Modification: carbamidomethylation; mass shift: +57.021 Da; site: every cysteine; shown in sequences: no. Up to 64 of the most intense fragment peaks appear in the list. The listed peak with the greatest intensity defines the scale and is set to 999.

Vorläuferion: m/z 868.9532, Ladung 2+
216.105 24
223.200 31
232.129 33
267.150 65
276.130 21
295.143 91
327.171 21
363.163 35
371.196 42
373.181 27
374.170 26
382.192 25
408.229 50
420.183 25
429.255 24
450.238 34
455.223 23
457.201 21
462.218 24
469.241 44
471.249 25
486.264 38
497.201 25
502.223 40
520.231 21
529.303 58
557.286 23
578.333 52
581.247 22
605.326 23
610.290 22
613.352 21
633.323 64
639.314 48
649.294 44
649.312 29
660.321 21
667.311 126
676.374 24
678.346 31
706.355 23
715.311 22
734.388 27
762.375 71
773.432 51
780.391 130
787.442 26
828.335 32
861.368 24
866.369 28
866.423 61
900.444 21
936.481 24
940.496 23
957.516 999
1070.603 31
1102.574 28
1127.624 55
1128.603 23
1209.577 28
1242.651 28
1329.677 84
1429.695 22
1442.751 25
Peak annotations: {"y9": 957.52, "b7": 780.39, "b6": 667.31, "b2": 295.14, "y13": 1329.68, "b7-H2O": 762.38, "a2": 267.15, "y5": 529.30, "y11": 1127.62, "y7": 773.43, "b3": 408.23, "a6": 639.31, "b6-H2O": 649.29, "y10": 1070.60, "y12": 1242.65, "y14": 1442.75, "y6": 676.37, "y9-NH3": 940.50, "b5": 610.29}
Assignment: FFISDGLPSPFGPTVR
Confidence: high, 99%
Mods: none; Calculated mass: 1735.8934 Da; Precursor error: -0.9 ppm; Bond coverage: 9 of 15; Neutral mass: 1735.892 Da; Stretches of unproven order: P8-S9, G12-R16

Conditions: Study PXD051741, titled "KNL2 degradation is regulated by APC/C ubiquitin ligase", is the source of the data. The sample is from Arabidopsis thaliana. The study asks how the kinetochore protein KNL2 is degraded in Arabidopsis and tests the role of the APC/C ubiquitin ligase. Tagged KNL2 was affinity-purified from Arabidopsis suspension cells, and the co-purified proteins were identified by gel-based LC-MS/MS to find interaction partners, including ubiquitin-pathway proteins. Sample conditions: extract: IgG bead affinity purification, in-gel tryptic digest. Digestion enzyme: trypsin. Instrument of acquisition: maXis.